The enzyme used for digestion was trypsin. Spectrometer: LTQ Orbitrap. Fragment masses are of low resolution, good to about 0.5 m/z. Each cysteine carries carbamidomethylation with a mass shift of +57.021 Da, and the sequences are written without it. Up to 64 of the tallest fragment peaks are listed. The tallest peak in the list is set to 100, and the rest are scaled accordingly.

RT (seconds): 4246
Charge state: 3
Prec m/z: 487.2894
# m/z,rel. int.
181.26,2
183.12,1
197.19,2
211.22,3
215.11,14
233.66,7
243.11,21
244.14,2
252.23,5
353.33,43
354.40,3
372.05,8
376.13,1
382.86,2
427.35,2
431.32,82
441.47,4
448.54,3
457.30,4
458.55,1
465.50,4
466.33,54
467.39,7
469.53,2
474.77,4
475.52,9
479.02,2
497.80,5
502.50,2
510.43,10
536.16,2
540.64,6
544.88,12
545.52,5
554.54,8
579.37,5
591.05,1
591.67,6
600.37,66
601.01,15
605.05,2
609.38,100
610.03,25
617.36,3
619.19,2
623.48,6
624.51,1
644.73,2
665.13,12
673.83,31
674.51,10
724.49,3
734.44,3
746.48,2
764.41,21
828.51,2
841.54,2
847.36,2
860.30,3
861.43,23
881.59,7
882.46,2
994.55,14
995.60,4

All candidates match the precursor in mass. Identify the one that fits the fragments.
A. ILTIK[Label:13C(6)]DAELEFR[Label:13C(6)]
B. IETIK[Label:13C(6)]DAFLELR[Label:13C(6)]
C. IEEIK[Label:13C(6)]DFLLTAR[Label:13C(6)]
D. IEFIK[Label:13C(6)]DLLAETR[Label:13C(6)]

Answer: C
For the b and y ions, the match counts are 7 for A, 9 for B, 20 for C and 7 for D.

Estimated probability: 99%
Marked peaks:
215.11 → a2
233.66 → y4²⁺
243.11 → b2
252.23 → y2
353.33 → y3
354.40 → y3 13C
372.05 → b3
441.47 → b7²⁺
457.30 → a4
466.33 → y4
467.39 → y4 13C
497.80 → b8²⁺
544.88 → y9²⁺
554.54 → b9²⁺
579.37 → y5
600.37 → y10-H2O²⁺
609.38 → y10²⁺
665.13 → y11-H2O²⁺
673.83 → y11²⁺
734.44 → b6
841.54 → y7
881.59 → b7
882.46 → b7 13C
994.55 → b8
995.60 → b8 13C